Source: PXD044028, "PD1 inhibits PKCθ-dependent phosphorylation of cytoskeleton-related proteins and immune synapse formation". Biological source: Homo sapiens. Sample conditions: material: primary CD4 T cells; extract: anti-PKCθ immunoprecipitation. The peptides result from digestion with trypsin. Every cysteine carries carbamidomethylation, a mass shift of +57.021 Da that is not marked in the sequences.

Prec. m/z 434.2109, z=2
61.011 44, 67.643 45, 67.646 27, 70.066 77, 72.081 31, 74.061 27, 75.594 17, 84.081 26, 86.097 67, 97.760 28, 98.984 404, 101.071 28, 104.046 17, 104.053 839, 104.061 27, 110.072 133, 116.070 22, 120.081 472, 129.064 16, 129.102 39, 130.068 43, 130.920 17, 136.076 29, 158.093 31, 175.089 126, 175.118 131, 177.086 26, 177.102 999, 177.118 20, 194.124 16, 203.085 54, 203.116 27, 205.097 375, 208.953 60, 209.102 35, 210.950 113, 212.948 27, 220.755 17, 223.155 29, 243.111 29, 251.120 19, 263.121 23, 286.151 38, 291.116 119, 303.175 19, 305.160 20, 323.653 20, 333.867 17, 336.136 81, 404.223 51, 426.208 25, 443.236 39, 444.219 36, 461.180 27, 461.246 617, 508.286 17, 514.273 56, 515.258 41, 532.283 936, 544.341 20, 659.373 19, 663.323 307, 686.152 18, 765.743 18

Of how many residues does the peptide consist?
A total of 8 residues.

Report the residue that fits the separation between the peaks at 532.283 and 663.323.
Difference 131.040, in line with methionine (M) (residue mass 131.040).

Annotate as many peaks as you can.
y1 +R 175.12; y2 +Q 303.18; y3 +T 404.22; y4 +G 461.25; y5 +A 532.28; y6 +M 663.32; b2 +GF 205.10; b3 +M 336.14; y1-NH3 158.09; y2-NH3 286.15; y4-H2O 443.24; y4-NH3 444.22; y5-H2O 514.27; y5-NH3 515.26; y6-NH3^2 323.65; a2 177.10; internal AG 129.06; internal MA-CO 175.09; internal MA 203.09; imm. T 74.06; imm. Q 101.07; imm. M 104.05; imm. F 120.08

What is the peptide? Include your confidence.
1. GFMAGTQR | confident, 99%

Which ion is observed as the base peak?
Peak m/z 177.102 -> a2: the first 2 residues (GF), charge 1+, minus CO.

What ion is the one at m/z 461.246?
The identity of the m/z 461.246 peak is y4: the last 4 residues (GTQR), charge 1+.

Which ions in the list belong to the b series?
b2 and b3.

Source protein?
AT-rich interactive domain-containing protein 1B (ARID1B, Q8NFD5), residues 861 to 868.